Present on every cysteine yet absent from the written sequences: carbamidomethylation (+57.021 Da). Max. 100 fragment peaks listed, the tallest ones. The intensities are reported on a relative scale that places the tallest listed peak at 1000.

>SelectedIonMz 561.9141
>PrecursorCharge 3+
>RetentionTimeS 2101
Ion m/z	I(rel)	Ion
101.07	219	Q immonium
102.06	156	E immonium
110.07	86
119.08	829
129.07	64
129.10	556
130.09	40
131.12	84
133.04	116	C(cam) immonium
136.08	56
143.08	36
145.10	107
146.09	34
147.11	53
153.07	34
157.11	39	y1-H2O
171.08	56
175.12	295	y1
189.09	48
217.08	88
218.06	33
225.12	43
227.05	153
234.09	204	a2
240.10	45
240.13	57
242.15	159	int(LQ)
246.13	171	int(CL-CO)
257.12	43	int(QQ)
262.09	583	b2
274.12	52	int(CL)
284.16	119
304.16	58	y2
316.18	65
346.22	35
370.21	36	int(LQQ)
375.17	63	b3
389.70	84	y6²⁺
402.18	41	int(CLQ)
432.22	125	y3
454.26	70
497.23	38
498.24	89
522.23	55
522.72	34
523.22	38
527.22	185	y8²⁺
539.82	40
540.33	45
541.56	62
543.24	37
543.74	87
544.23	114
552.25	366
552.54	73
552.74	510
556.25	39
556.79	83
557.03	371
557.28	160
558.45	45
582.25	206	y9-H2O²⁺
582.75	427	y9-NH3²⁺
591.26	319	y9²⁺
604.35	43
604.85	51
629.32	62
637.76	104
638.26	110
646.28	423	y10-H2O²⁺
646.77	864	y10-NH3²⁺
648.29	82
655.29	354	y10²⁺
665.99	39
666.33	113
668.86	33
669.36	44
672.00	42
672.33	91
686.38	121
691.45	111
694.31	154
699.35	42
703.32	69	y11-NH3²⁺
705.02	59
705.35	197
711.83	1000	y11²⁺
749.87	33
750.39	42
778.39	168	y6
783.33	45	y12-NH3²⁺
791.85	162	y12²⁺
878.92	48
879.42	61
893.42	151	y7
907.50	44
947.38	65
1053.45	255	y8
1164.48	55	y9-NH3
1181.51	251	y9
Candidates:
* TCLQQCDSMKQER (99%)
Modified residues: only the fixed ones; Chemical formula: C64H110N22O25S3; Theoretical neutral mass: 1682.7175 Da; Mass error: +1.8 ppm; Intensity explained: 52%; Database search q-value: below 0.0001; Observed mass: 1682.720 Da

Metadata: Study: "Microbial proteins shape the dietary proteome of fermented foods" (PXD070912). Experimental condition: material: tempeh; extract: SDS lysate, S-Trap tryptic peptides. Proteins were cut into peptides with trypsin. Fragmentation: HCD; instrument: Orbitrap Exploris 480.